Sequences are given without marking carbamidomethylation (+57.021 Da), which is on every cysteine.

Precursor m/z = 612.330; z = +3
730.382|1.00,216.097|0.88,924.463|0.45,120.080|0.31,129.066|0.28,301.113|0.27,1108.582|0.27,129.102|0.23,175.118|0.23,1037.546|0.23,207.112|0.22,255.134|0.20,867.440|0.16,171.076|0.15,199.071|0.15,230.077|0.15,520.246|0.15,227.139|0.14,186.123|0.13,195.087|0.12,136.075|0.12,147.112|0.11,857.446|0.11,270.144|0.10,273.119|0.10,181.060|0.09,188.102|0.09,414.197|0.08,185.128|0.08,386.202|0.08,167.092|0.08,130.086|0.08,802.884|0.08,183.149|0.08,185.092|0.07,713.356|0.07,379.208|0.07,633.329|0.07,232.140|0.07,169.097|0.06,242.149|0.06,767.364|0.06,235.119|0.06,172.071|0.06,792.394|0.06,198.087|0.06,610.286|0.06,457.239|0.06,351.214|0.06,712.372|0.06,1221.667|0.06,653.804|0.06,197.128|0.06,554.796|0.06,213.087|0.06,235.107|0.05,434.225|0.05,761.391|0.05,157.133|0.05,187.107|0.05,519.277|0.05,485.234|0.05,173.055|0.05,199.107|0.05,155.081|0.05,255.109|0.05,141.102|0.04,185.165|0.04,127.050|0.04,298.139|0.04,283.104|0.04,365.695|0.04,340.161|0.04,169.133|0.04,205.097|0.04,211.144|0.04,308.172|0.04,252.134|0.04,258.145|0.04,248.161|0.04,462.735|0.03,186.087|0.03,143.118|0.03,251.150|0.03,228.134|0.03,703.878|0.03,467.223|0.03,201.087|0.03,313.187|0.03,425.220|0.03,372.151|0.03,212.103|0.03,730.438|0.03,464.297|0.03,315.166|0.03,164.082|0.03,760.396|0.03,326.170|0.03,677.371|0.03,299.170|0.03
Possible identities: {"QAVGPGGVNSGPVQIVNNK": "uncertain, 55%", "QSSSRIAHQRIHTGEK": "outside chance, 25%", "other": "outside chance, 20%"}
The fragments do not clearly separate these candidates.
Peak annotations (top candidate):
| m/z | ion |
|---|---|
| 147.112 | y1 |
| 188.102 | y3++ |
| 299.170 | b3 |
| 129.102 | y1-H2O |
| 130.086 | y1-NH3 |
| 457.239 | y4-NH3 |
| 760.396 | y16-NH3++ |

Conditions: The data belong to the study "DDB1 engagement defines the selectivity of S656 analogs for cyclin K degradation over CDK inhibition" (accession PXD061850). In terms of species, the sample is from Homo sapiens. Sample details: strain: OCI-AML5; material: cells. Protein cleavage by trypsin. Which instrument and fragmentation? Q Exactive HF and HCD.